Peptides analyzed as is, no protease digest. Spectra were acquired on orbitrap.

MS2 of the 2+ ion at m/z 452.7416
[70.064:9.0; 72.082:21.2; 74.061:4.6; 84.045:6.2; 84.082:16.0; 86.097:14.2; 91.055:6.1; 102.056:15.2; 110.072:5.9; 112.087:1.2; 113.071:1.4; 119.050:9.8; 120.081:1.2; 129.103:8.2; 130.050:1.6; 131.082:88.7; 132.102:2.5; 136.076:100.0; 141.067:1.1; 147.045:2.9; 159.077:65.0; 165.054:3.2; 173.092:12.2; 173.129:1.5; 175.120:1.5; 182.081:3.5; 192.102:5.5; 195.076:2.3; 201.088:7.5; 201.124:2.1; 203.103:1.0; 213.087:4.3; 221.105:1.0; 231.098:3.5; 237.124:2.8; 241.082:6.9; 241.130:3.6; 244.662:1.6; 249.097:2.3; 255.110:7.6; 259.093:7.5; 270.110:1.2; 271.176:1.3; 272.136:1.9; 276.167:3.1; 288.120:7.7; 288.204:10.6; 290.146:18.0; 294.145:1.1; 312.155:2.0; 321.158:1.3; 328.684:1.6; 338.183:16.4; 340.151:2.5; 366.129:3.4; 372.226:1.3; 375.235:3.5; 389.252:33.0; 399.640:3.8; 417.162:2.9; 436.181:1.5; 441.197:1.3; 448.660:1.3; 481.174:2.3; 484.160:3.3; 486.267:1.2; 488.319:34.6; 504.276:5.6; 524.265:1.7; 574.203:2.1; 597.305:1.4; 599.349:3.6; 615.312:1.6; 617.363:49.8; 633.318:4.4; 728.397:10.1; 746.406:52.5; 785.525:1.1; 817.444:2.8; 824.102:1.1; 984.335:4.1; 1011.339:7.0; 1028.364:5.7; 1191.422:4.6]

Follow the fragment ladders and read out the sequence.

The precursor at m/z 452.7416 with charge 2+ has a neutral mass of 903.469 Da.

Series: y; read from: C-terminus; start: water plus a proton (19.018):
y1 132.102: +113.084 = L/I
y2 288.204: +156.102 = R
y3 389.252: +101.048 = T
y4 488.319: +99.067 = V
y5 617.363: +129.044 = E
y6 746.406: +129.043 = E
y7 817.444: +71.038 = A
Last y ion to whole peptide (MH+): 87.03 = S

Start at 1.007 (a proton) and follow the b series from the N-terminus:
b2 159.077: +158.070 = a gap consistent with A + S, or G + T
b3 288.120: +129.043 = E
b4 417.162: +129.042 = E

Peptide matched to the spectrum: SAEEVTRL, computed mass 903.466 Da. The ladders do not distinguish L from I.

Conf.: 99%
What each peak is: 132.102 = y1, 288.204 = y2, 389.252 = y3, 488.319 = y4, 244.662 = y4++, 617.363 = y5, 746.406 = y6, 817.444 = y7, 159.077 = b2, 288.120 = b3, 417.162 = b4, 271.176 = y2-NH3, 372.226 = y3-NH3, 599.349 = y5-H2O, 728.397 = y6-H2O, 141.067 = b2-H2O, 270.110 = b3-H2O, 131.082 = a2, 173.092 = int(AE-CO), 173.129 = int(VT-CO), 201.088 = int(AE), 201.124 = int(VT), 231.098 = int(EE-CO), 241.082 = int(EE-H2O), 259.093 = int(EE), 486.267 = int(EVTR), 72.082 = imm. V, 74.061 = imm. T, 84.045 = imm. E-H2O, 86.097 = imm. L/I, 102.056 = imm. E, 112.087 = imm. R-NH3